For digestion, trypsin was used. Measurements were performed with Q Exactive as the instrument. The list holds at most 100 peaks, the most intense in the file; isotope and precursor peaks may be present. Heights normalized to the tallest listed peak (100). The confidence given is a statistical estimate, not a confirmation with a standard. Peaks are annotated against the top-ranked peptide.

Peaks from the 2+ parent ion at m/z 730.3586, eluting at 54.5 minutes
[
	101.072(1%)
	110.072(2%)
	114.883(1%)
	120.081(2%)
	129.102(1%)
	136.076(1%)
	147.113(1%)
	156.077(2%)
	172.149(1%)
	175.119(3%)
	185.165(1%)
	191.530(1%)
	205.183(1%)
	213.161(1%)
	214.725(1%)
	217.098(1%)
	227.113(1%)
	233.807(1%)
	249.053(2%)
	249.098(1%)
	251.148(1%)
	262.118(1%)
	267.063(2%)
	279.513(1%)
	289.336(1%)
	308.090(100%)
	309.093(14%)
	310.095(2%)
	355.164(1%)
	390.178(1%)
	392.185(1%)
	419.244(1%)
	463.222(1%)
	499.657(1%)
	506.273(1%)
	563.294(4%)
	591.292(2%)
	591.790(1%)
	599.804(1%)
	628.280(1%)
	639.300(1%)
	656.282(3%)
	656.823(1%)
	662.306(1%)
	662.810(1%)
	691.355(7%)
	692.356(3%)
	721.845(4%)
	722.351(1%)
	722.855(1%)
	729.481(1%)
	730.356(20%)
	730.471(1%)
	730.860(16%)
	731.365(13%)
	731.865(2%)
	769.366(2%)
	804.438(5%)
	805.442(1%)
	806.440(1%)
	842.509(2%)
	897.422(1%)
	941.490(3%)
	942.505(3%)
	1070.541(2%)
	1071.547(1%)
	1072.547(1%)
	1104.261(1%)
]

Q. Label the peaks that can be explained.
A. 101.072 = imm(Q); 110.072 = imm(H); 120.081 = imm(F); 175.119 = y1; 262.118 = b2; 390.178 = b3; 419.244 = y3; 506.273 = y4; 563.294 = y5; 591.292 = y10-NH3²⁺; 591.790 = y10-NH3²⁺ M+1; 599.804 = y10²⁺; 656.282 = b5; 656.823 = y11²⁺; 691.355 = y6; 692.356 = y6 M+1; 721.845 = precursor-NH3²⁺; 722.351 = precursor-NH3²⁺ M+1; 722.855 = precursor-NH3²⁺ M+2; 730.356 = precursor²⁺; 730.860 = precursor²⁺ M+1; 731.365 = precursor²⁺ M+2; 731.865 = precursor²⁺ M+3; 769.366 = b6; 804.438 = y7; 805.442 = y7 M+1; 806.440 = y7 M+2; 897.422 = b7; 941.490 = y8; 1070.541 = y9; 1071.547 = y9 M+1; 1072.547 = y9 M+2

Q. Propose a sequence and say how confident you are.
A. FNQEHIQGSPFR
Assignment confidence: 99%
Not ruled out: n/a

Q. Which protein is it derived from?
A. Uncharacterized protein (IscW_ISCW022060, B7QB85, Ixodes scapularis), residues 37 to 48.

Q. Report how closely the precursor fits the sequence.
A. Error in ppm: +1.5 (calculated m/z 730.3575).